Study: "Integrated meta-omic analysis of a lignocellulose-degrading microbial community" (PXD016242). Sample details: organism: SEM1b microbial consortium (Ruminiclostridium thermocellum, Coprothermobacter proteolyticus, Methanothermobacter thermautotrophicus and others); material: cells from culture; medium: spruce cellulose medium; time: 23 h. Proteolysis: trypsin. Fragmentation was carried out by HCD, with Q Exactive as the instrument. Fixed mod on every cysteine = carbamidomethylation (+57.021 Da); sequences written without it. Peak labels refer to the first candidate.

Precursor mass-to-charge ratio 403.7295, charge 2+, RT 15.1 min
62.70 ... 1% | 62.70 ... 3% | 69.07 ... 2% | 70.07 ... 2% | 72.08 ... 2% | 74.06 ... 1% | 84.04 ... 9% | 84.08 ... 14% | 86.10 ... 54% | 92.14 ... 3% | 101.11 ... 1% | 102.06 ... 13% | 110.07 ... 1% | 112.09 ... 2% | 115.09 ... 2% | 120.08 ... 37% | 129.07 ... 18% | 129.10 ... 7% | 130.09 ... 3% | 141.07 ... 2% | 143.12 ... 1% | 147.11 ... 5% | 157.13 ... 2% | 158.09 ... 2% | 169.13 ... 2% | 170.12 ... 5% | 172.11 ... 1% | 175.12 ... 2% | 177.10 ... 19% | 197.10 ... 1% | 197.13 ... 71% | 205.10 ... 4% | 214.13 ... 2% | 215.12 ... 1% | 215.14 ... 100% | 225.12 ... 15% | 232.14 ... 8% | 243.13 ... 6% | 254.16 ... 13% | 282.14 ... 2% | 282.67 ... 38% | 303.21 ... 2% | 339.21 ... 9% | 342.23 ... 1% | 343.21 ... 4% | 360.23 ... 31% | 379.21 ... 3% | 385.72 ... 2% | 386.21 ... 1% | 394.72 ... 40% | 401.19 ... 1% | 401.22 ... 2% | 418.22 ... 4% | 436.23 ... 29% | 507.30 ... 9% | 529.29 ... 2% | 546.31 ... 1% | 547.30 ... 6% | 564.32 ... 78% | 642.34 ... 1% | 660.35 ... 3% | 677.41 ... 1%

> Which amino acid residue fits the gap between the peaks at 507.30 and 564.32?
Difference 57.02, in line with glycine (G) (residue mass 57.02).

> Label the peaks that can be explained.
147.11 [y(1)] | 303.21 [y(2)] | 360.23 [y(3)] | 507.30 [y(4)] | 254.16 [y(4)++] | 564.32 [y(5)] | 282.67 [y(5)++] | 677.41 [y(6)] | 339.21 [y(6)++] | 243.13 [b(2)] | 660.35 [b(6)] | 129.10 [y(1)-H2O] | 130.09 [y(1)-NH3] | 342.23 [y(3)-H2O] | 343.21 [y(3)-NH3] | 547.30 [y(5)-NH3] | 225.12 [b(2)-H2O] | 282.14 [b(3)-H2O] | 642.34 [b(6)-H2O] | 102.06 [a(1)] | 215.14 [a(2)] | 394.72 [parent-H2O++] | 177.10 [int. GF-CO] | 205.10 [int. GF] | 214.13 [int. GR] | 418.22 [int. GFGR] | 84.04 [imm E-H2O] | 84.08 [imm K-NH3] | 86.10 [imm L/I] | 101.11 [imm K] | 112.09 [imm R-NH3] | 120.08 [imm F]

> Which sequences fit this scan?
EIGFGRK (near certain, 99%)

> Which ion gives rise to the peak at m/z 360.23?
The peak at m/z 360.23 is the ion y(3), which here means the last 3 residues (GRK), charge 1+.

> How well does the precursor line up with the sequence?
The m/z should be 403.7296 in theory, so the error is -0.2 ppm.